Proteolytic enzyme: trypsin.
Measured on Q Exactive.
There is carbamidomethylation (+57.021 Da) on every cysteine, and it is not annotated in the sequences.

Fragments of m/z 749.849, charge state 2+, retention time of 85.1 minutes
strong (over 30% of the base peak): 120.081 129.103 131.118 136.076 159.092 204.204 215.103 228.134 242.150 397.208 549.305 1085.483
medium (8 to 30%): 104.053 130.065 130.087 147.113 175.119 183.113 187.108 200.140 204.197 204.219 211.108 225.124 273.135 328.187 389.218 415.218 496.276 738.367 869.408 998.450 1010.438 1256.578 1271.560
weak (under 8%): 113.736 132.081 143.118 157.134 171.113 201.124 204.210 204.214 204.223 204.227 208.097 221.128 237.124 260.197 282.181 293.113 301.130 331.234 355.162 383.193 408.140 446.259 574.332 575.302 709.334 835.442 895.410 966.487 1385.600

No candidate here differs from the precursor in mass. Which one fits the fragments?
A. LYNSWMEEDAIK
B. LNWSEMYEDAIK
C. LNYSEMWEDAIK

Answer B: LNWSEMYEDAIK. Matched fragment ions of the b and y series: 6 for A, 12 for B and 8 for C.

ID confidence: 0.99
Matched peaks: 104.05 Imm-M, 129.10 y1-H2O, 130.09 y1-NH3, 136.08 Imm-Y, 147.11 y1, 159.09 Imm-W, 200.14 a2, 211.11 b2-NH3, 228.13 b2, 260.20 y2, 331.23 y3, 408.14 int(YED), 446.26 y4, 575.30 y5, 738.37 y6, 869.41 y7, 998.45 y8, 1085.48 y9, 1271.56 y10, 1385.60 y11